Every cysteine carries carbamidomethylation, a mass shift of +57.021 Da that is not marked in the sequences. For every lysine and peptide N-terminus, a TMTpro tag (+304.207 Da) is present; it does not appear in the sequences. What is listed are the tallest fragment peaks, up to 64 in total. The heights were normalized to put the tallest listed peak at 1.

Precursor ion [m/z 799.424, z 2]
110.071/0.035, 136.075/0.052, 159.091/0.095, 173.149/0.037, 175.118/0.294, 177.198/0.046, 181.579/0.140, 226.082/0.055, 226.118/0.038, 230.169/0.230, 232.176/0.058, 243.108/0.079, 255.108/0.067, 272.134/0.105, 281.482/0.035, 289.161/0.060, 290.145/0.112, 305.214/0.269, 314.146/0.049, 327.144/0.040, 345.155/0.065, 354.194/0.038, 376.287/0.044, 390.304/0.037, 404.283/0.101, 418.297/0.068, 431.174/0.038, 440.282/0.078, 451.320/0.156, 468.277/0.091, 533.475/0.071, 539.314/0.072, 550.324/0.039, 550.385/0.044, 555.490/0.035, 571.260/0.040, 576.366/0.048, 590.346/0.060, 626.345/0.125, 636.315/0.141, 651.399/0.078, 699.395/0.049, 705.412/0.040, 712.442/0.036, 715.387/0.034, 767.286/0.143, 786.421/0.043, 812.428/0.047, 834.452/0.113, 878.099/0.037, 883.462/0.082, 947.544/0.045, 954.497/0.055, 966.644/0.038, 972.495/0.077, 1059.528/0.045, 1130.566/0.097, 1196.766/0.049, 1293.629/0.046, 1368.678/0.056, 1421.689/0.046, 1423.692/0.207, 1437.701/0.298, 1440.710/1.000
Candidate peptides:
- YASWAANQINR	0.99
Formula: C65[13C]7H109N19[15N]2O20 | Order taken from the database: N7-I9
Assigned peaks:
175.118 y1
305.214 tag ion
626.345 b3
272.134 y2-NH3
1130.566 y10
159.091 Imm-W
468.277 b1
883.462 b5
440.282 a1
972.495 y8
539.314 b2
345.155 int. ASW
289.161 y2
954.497 b6
136.075 Imm-Y
314.146 int. ANQ
812.428 b4
1059.528 y9
786.421 y7
327.144 int. ASW-H2O
715.387 y6

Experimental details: The sample analysed here came from Mus musculus. The sample: material: chondrocytes; extract: total protein (unenriched); fraction: 09. Protease used: trypsin. Measurements were performed with Orbitrap Fusion Lumos as the instrument.